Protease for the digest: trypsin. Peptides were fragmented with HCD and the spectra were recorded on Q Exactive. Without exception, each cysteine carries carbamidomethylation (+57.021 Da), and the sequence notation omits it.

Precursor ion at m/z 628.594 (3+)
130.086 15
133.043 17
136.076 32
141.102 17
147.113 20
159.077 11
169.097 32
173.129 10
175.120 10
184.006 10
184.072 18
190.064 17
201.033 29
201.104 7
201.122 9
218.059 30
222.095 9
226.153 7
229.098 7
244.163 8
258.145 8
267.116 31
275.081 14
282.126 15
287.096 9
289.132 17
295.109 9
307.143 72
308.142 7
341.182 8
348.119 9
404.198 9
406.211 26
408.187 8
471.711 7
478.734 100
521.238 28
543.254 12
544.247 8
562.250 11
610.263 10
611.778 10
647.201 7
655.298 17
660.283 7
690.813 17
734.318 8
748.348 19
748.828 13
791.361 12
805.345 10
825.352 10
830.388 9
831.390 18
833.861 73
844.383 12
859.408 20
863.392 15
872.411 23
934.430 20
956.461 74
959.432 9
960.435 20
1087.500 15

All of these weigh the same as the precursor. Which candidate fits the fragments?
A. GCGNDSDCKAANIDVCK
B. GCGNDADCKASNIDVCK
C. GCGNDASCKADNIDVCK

(C)
For the b and y ions, the match counts are 9 for A, 10 for B and 13 for C.

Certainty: 99%
Identified fragments:
- 833.86: y15^2+
- 307.14: y2
- 218.06: b2
- 521.24: y4
- 406.21: y3
- 147.11: y1
- 934.43: y8
- 289.13: y2-18
- 190.06: a2
- 133.04: immonium C(cam)
- 690.81: y12^2+
- 655.30: y11^2+
- 863.39: y7
- 130.09: y1-17
- 275.08: b3
- 805.35: y14^2+
- 825.35: y15-17^2+
- 611.78: y10^2+
- 287.10: internal GND